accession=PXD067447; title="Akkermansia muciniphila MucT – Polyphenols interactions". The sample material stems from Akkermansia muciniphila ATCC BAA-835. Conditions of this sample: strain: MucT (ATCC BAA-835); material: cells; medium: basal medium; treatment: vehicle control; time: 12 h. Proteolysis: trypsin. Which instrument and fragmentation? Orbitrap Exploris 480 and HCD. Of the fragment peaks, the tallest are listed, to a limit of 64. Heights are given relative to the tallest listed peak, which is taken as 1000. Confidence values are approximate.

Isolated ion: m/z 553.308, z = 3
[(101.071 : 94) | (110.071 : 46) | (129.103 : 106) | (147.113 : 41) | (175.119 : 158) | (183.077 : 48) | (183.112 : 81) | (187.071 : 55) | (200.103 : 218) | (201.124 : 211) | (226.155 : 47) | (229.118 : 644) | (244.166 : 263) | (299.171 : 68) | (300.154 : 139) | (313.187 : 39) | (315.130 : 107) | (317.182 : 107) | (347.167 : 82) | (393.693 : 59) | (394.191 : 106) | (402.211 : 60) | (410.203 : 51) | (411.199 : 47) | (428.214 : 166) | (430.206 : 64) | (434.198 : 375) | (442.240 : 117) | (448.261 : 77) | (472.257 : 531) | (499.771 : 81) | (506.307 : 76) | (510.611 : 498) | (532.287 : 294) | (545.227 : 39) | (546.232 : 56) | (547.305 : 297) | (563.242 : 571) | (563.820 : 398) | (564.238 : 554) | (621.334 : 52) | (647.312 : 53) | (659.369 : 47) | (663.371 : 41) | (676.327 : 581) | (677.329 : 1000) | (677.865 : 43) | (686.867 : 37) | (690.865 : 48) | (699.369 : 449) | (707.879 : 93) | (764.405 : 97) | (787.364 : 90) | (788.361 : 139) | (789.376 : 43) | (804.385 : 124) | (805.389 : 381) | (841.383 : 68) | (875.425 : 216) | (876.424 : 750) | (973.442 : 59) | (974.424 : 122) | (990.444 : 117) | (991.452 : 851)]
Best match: IFRDDRGGIIRDPK
ID confidence: fairly high, 90%
Elemental formula: C72H120N24O21
Monoisotopic mass: 1656.9060 Da
Bonds covered: 6 of 13
Source protein: Glycoside hydrolase family 31 (Amuc_1008, B2UQU9)
Location: 77-90
Taxon: Akkermansia muciniphila
Order not fixed by the main ion series: I1-R3, G7-D12
Fragment ions:
699.369 b12-NH3++
563.820 y10++
547.305 prec-H2O+++
532.287 b4
244.166 y2
129.103 y1-H2O
764.405 y13-NH3++
707.879 b12++
506.307 y9++
402.211 b6++
647.312 b5
621.334 y11++
690.865 y12-NH3++
226.155 y2-H2O
147.113 y1
Apparently also in the isolation window: IDAQLESGDR, 2+, precursor 552.27. Ions: y1 175.119, b2 229.118, b3 300.154, y3 347.167, b4 428.214, y4 434.198, y5 563.242, y6 676.327, y7 804.385, y8 875.425, y9 990.444